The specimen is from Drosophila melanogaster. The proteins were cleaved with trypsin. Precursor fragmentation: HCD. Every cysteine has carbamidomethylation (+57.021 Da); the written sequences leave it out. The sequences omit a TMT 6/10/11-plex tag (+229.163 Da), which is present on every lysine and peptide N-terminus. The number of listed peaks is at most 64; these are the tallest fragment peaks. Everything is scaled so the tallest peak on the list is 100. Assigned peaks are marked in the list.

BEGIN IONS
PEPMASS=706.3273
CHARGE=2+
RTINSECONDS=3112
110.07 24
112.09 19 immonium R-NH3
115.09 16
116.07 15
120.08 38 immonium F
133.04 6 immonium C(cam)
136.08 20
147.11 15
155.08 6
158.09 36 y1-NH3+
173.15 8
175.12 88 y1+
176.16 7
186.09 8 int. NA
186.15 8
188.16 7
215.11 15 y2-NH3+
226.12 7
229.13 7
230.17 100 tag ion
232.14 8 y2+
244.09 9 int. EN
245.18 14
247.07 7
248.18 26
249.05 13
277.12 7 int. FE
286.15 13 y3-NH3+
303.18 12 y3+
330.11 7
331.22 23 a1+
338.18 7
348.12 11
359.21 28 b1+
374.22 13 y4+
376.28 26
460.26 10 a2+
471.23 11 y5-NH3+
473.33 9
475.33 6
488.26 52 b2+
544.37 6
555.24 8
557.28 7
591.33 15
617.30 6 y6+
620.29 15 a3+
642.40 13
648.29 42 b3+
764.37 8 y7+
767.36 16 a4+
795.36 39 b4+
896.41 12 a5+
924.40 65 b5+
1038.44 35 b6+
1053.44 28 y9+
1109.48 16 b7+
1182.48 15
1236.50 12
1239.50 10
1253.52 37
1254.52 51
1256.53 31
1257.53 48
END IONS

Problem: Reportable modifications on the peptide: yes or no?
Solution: No reportable modification.

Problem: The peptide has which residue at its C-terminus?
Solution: Arginine (R).

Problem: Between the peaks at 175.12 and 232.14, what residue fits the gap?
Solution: The residue matching the gap of 57.02 is glycine (G), residue mass 57.02.

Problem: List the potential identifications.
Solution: EECFENAAGR
Confidence: 99%

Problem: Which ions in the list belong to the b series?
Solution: b1, b2, b3, b4, b5, b6 and b7.